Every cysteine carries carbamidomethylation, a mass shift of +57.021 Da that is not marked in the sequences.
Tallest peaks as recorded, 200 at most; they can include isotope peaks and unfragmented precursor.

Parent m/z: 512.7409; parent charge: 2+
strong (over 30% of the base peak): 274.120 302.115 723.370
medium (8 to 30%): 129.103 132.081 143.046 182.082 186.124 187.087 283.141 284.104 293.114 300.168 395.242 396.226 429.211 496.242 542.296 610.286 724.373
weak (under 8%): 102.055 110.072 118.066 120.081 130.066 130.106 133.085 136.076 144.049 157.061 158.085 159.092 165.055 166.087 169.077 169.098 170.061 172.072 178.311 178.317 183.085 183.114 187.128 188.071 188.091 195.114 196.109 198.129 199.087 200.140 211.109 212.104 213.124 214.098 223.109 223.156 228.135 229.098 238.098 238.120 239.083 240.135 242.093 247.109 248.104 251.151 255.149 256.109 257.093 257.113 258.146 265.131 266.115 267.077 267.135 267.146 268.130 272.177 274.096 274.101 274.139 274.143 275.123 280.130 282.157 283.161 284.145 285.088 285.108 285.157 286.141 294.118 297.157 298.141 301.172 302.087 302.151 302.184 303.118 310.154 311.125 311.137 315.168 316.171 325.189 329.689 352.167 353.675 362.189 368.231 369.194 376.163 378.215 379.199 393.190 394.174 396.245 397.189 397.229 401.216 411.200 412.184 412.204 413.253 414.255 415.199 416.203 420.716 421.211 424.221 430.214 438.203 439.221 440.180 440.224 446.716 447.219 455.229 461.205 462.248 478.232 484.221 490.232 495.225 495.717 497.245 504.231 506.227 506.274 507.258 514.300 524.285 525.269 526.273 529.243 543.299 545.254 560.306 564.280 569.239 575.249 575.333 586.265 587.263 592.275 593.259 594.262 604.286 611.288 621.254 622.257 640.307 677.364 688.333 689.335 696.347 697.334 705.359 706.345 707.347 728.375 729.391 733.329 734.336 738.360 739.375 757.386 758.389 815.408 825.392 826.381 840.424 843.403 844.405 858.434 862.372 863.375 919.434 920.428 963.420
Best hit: DWLNGKEY, confident, 99%
Elemental formula: C47H65N11O15; Monoisotopic mass: 1023.4662 Da; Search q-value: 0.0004; Observed mass: 1023.467 Da; Cleavage: one end was not made by the enzyme; Stretches of unproven order: none
Annotated peaks: 102.055: imm. E, 136.076: imm. Y, 159.092: imm. W, 172.072: NG internal, 182.082: y(1), 183.085: y(1) M+1, 186.124: GK internal, 187.128: GK internal M+1, 200.140: LN-CO internal, 228.135: LN internal, 240.135: KE-H2O internal, 258.146: KE internal, 274.120: a(2), 275.123: a(2) M+1, 284.104: b(2)-H2O, 285.108: b(2)-H2O M+1, 285.157: LNG internal, 293.114: y(2)-H2O, 294.118: y(2)-H2O M+1, 297.157: GKE-H2O internal, 300.168: NGK internal, 301.172: NGK internal M+1, 302.115: b(2), 303.118: b(2) M+1, 311.125: y(2), 315.168: GKE internal, 316.171: GKE internal M+1, 353.675: y(6)-NH3++, 362.189: y(6)++, 397.189: b(3)-H2O, 413.253: LNGK internal, 414.255: LNGK internal M+1, 415.199: b(3), 416.203: b(3) M+1, 421.211: y(3)-H2O, 429.211: NGKE internal, 430.214: NGKE internal M+1, 439.221: y(3), 440.224: y(3) M+1, 446.716: y(7)-NH3++, 447.219: y(7)-NH3++ M+1, 455.229: y(7)++, 478.232: y(4)-H2O, 496.242: y(4), 497.245: y(4) M+1, 504.231: prec-NH3++, 529.243: b(4), 569.239: b(5)-NH3, 586.265: b(5), 587.263: b(5) M+1, 592.275: y(5)-H2O, 593.259: y(5)-NH3, 594.262: y(5)-NH3 M+1, 610.286: y(5), 611.288: y(5) M+1, 696.347: b(6)-H2O, 697.334: b(6)-NH3, 705.359: y(6)-H2O, 706.345: y(6)-NH3, 707.347: y(6)-NH3 M+1, 723.370: y(6), 724.373: y(6) M+1, 815.408: a(7), 825.392: b(7)-H2O, 826.381: b(7)-NH3, 843.403: b(7), 844.405: b(7) M+1

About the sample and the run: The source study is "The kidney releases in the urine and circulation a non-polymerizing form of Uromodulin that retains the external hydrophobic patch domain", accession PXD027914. Organism of origin: Homo sapiens. Sample conditions: method: Orbitrap Fusion Lumos, chymotrypsin digest, EThcD. Proteins were subjected to digestion with chymotrypsin. The technique used to fragment the peptides was HCD.